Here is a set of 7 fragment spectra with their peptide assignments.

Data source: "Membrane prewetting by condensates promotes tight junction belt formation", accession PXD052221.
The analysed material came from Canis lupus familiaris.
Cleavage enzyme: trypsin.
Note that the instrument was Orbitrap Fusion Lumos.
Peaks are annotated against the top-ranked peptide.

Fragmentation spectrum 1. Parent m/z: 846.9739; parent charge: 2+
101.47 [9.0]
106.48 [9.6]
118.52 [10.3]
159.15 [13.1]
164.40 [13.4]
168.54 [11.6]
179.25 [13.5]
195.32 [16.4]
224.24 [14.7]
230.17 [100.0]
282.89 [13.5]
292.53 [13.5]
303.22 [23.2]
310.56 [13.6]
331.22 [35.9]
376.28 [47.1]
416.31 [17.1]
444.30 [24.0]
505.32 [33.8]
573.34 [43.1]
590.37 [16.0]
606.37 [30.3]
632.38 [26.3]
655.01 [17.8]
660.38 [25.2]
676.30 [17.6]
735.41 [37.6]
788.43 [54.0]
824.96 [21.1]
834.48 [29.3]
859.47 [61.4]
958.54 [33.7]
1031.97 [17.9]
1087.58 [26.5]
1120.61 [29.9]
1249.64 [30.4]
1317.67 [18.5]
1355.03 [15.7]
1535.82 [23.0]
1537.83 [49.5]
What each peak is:
| m/z | ion |
|---|---|
| 376.28 | y(1) +K(+229.16) |
| 505.32 | y(2) +E |
| 606.37 | y(3) +T |
| 735.41 | y(4) +E |
| 834.48 | y(5) +V |
| 1120.61 | y(8) +SQA |
| 1249.64 | y(9) +E |
| 331.22 | b(1) +(+229.16)-T |
| 444.30 | b(2) +L |
| 573.34 | b(3) +E |
| 660.38 | b(4) +S |
| 788.43 | b(5) +Q |
| 859.47 | b(6) +A |
| 958.54 | b(7) +V |
| 1087.58 | b(8) +E |
| 1317.67 | b(10) +TE |
| 303.22 | a(1) |
| 416.31 | a(2) |
| 632.38 | a(4) |
| 230.17 | whole tag |
Candidates, best first:
1. (+229.16)-TLESQAVETEK(+229.16) (99%)
Mass error: -0.9 ppm; Bond coverage: 10 of 10; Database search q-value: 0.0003

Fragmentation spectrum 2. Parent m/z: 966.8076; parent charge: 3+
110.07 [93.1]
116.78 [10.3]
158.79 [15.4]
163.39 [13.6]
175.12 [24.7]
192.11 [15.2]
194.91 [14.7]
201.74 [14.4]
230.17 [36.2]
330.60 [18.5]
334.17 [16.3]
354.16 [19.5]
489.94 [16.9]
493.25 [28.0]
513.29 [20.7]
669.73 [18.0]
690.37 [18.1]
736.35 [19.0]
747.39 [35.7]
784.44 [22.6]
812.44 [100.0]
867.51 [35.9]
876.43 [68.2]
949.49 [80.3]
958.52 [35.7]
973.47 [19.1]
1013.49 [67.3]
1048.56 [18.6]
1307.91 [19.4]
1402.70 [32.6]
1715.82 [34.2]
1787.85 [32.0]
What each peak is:
| m/z | ion |
|---|---|
| 175.12 | y(1) +R |
| 973.47 | y(9) |
| 1402.70 | y(14) |
| 1715.82 | y(17) +PSE |
| 690.37 | b(4) |
| 747.39 | b(5) +G |
| 876.43 | b(6) +E |
| 1013.49 | b(7) +H |
| 513.29 | b(3)-CH4SO |
| 812.44 | b(6)-CH4SO |
| 949.49 | b(7)-CH4SO |
| 1048.56 | b(8)-CH4SO |
| 110.07 | immonium H |
| 230.17 | whole tag |
Candidates, best first:
1. (+229.16)-M(+15.99)AEIGEHVAPSEAASSLEQAQAAAER (90%)
Mass error: -0.6 ppm; Bond coverage: 8 of 25; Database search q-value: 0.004

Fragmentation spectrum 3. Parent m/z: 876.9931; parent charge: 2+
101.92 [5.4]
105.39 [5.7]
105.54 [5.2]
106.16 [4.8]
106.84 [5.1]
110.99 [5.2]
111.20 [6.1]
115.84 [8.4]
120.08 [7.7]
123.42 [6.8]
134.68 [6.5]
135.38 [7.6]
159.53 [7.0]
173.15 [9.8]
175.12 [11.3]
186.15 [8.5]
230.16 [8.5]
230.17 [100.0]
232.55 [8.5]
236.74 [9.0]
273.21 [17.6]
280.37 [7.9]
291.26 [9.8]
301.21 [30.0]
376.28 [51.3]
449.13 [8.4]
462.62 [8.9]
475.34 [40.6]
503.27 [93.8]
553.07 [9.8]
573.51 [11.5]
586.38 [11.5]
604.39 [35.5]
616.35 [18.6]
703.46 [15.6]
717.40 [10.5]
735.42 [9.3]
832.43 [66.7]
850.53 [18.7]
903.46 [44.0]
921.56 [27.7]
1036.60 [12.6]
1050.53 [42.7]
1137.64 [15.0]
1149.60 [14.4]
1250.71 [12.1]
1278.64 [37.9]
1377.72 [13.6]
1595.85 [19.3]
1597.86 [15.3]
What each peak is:
| m/z | ion |
|---|---|
| 376.28 | y(1) +K(+229.16) |
| 475.34 | y(2) +V |
| 604.39 | y(3) +E |
| 703.46 | y(4) +V |
| 850.53 | y(5) +F |
| 921.56 | y(6) +A |
| 1036.60 | y(7) +D |
| 1137.64 | y(8) +T |
| 1250.71 | y(9) +L |
| 301.21 | b(1) +(+229.16)-A |
| 503.27 | b(3) +SD |
| 616.35 | b(4) +L |
| 717.40 | b(5) +T |
| 832.43 | b(6) +D |
| 903.46 | b(7) +A |
| 1050.53 | b(8) +F |
| 1149.60 | b(9) +V |
| 1278.64 | b(10) +E |
| 1377.72 | b(11) +V |
| 586.38 | y(3)-H2O |
| 273.21 | a(1) |
| 120.08 | immonium F |
| 230.17 | whole tag |
Candidates, best first:
1. (+229.16)-ASDLTDAFVEVK(+229.16) (99%)
Mass error: +0.3 ppm; Bond coverage: 10 of 11; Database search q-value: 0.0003

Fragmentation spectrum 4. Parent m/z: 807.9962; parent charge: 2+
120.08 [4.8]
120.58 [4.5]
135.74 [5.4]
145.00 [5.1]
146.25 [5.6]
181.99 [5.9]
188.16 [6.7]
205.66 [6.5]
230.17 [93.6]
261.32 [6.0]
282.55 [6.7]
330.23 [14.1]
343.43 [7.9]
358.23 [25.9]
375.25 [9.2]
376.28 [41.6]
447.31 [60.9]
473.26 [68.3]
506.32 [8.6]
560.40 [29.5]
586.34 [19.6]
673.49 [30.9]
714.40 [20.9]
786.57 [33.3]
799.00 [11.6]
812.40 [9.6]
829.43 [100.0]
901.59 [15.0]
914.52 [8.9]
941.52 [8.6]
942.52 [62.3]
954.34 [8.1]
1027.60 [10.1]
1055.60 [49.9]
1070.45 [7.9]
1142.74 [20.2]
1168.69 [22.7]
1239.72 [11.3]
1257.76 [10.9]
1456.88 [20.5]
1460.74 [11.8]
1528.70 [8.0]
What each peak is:
| m/z | ion |
|---|---|
| 376.28 | y(1) +K(+229.16) |
| 447.31 | y(2) +A |
| 560.40 | y(3) +I |
| 673.49 | y(4) +L |
| 786.57 | y(5) +L |
| 901.59 | y(6) +D |
| 1142.74 | y(8) +LQ |
| 1257.76 | y(9) +D |
| 358.23 | b(1) +(+229.16)-Q |
| 473.26 | b(2) +D |
| 586.34 | b(3) +L |
| 714.40 | b(4) +Q |
| 829.43 | b(5) +D |
| 942.52 | b(6) +L |
| 1055.60 | b(7) +L |
| 1168.69 | b(8) +I |
| 1239.72 | b(9) +A |
| 812.40 | b(5)-NH3 |
| 330.23 | a(1) |
| 914.52 | a(6) |
| 1027.60 | a(7) |
| 799.00 | parent-H2O++ |
| 230.17 | whole tag |
Candidates, best first:
1. (+229.16)-QDLQDLLIAK(+229.16) (99%)
Mass error: +1.3 ppm; Bond coverage: 9 of 9; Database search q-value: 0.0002

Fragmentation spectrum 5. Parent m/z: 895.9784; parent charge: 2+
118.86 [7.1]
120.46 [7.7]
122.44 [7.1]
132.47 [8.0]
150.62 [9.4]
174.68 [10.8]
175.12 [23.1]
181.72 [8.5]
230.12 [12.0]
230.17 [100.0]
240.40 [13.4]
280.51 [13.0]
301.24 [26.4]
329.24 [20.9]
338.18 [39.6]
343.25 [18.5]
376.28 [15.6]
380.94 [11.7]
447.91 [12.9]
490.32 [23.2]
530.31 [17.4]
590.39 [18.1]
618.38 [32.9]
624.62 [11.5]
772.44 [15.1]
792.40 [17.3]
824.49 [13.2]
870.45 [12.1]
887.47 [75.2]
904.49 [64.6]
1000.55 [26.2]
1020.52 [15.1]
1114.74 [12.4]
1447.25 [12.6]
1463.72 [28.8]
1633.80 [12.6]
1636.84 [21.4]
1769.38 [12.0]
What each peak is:
| m/z | ion |
|---|---|
| 175.12 | y(1) +R |
| 338.18 | y(2) +Y |
| 904.49 | y(7) |
| 329.24 | b(1) +(+229.16)-V |
| 530.31 | b(3) +SN |
| 772.44 | b(5) +LE |
| 887.47 | b(6) +D |
| 1000.55 | b(7) +L |
| 301.24 | a(1) |
| 230.17 | whole tag |
Candidates, best first:
1. (+229.16)-VSNLEDLPLNEYR (99%)
Mass error: +0.5 ppm; Bond coverage: 7 of 12; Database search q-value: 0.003

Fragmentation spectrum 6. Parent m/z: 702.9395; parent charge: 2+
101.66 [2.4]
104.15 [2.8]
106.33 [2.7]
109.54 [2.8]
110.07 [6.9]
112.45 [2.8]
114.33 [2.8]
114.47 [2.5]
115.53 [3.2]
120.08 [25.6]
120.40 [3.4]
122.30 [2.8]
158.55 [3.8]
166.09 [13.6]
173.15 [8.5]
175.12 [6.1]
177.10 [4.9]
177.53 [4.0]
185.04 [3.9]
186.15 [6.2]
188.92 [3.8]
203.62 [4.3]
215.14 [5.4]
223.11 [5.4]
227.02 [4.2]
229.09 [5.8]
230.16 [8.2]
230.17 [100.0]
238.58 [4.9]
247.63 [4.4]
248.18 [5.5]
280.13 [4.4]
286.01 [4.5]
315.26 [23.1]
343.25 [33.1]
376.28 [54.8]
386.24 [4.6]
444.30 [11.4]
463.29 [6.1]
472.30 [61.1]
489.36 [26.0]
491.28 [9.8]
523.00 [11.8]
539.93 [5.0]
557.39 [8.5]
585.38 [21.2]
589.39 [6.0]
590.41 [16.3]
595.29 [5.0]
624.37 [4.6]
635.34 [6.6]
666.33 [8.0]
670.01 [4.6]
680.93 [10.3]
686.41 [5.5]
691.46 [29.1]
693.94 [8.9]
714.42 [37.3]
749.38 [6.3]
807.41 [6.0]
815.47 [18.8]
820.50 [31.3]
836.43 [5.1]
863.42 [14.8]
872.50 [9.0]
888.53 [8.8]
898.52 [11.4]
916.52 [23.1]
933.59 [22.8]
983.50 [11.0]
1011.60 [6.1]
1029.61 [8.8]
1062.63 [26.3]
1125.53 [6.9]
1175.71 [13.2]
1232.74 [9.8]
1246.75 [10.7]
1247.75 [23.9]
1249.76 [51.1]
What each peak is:
| m/z | ion |
|---|---|
| 376.28 | y(1) +K(+229.16) |
| 489.36 | y(2) +L |
| 590.41 | y(3) +T |
| 691.46 | y(4) +T |
| 820.50 | y(5) +E |
| 933.59 | y(6) +L |
| 1062.63 | y(7) +E |
| 343.25 | b(1) +(+229.16)-L |
| 472.30 | b(2) +E |
| 585.38 | b(3) +L |
| 714.42 | b(4) +E |
| 815.47 | b(5) +T |
| 916.52 | b(6) +T |
| 1029.61 | b(7) +L |
| 898.52 | b(6)-H2O |
| 1011.60 | b(7)-H2O |
| 315.26 | a(1) |
| 444.30 | a(2) |
| 557.39 | a(3) |
| 888.53 | a(6) |
| 693.94 | parent-H2O++ |
| 215.14 | internal TL |
| 230.17 | whole tag |
Candidates, best first:
1. (+229.16)-LELETTLK(+229.16) (99%)
Mass error: +0.2 ppm; Bond coverage: 7 of 7; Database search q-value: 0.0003

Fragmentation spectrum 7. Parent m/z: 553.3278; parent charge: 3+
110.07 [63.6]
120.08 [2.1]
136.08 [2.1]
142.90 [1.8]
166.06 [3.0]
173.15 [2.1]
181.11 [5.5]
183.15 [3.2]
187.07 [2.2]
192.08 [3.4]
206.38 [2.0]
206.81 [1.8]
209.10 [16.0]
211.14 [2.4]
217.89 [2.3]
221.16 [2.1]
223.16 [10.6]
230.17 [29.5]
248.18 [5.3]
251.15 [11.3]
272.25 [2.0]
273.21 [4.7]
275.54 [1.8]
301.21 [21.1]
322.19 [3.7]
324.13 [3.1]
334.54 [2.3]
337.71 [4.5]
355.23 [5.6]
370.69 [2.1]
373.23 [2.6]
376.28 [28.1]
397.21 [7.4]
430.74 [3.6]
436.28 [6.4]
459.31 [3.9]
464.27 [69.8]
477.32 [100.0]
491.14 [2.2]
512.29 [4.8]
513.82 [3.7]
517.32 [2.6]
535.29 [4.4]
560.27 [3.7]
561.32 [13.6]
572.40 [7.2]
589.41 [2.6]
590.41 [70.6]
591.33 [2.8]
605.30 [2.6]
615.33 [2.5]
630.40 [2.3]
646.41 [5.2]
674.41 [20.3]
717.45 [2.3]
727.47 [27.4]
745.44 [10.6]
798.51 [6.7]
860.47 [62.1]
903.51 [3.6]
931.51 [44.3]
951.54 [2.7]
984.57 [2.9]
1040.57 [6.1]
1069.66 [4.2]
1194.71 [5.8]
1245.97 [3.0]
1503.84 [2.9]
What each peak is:
| m/z | ion |
|---|---|
| 376.28 | y(1) +K(+229.16) |
| 477.32 | y(2) +T |
| 590.41 | y(3) +L |
| 727.47 | y(4) +H |
| 798.51 | y(5) +A |
| 984.57 | y(7) +AD |
| 1194.71 | y(9) +PL |
| 301.21 | b(1) +(+229.16)-A |
| 464.27 | b(2) +Y |
| 561.32 | b(3) +P |
| 674.41 | b(4) +L |
| 745.44 | b(5) +A |
| 860.47 | b(6) +D |
| 931.51 | b(7) +A |
| 591.33 | b(9)++ +HL |
| 459.31 | y(2)-H2O |
| 572.40 | y(3)-H2O |
| 355.23 | y(4)-H2O++ |
| 273.21 | a(1) |
| 436.28 | a(2) |
| 646.41 | a(4) |
| 717.45 | a(5) |
| 903.51 | a(7) |
| 181.11 | internal AH-CO |
| 183.15 | internal PL-CO |
| 187.07 | internal AD |
| 209.10 | internal AH |
| 211.14 | internal PL |
| 223.16 | internal HL-CO |
| 251.15 | internal HL |
| 322.19 | internal AHL |
| 324.13 | internal DAH |
| 397.21 | internal PLAD |
| 605.30 | internal PLADAH |
| 110.07 | immonium H |
| 136.08 | immonium Y |
| 230.17 | whole tag |
Candidates, best first:
1. (+229.16)-AYPLADAHLTK(+229.16) (99%)
Mass error: +0.7 ppm; Bond coverage: 10 of 10; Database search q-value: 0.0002